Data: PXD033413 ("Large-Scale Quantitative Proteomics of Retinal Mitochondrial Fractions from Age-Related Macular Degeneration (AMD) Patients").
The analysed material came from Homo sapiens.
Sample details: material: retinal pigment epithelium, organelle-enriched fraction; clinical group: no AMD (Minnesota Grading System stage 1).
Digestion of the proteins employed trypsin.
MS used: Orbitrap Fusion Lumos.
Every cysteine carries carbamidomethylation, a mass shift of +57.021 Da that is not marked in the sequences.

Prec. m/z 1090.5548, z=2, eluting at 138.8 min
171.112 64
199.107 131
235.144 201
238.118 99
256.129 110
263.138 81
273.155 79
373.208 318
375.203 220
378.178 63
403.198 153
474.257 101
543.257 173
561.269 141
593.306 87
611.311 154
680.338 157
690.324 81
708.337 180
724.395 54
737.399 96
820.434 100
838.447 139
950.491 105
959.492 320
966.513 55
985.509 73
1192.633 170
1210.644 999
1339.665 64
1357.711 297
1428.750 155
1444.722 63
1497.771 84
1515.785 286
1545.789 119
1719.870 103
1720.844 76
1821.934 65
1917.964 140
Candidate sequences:
* YVPTGFSAFPFELLHTPEK (prob. 0.99)
Error: -1.8 ppm
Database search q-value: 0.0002
Protein match: Epoxide hydrolase 1 (EPHX1, P07099)
Position in protein: 393-411
Protein's organism: Homo sapiens
Observed mass: 2179.095 Da
Residues whose order the peaks leave open: Y1-V2, P3-T4, G5-F6, P10-F11, E12-L13, P17-K19
Fragment ions:
| m/z | ion |
|---|---|
| 373.208 | y3 +PEK |
| 474.257 | y4 +T |
| 611.311 | y5 +H |
| 724.395 | y6 +L |
| 966.513 | y8 +EL |
| 1210.644 | y10 +PF |
| 1357.711 | y11 +F |
| 1428.750 | y12 +A |
| 1515.785 | y13 +S |
| 1719.870 | y15 +GF |
| 1917.964 | y17 +PT |
| 959.492 | y17(2+) |
| 263.138 | b2 +YV |
| 593.306 | y5-18 |
| 1192.633 | y10-18 |
| 1497.771 | y13-18 |
| 950.491 | y17-18(2+) |
| 235.144 | a2 |
| 171.112 | internal PT-28 |
| 199.107 | internal PT |
| 238.118 | internal PTG-18 |
| 256.129 | internal PTG |
| 403.198 | internal PTGF |
| 561.269 | internal PTGFSA |
| 737.399 | internal PFELLH |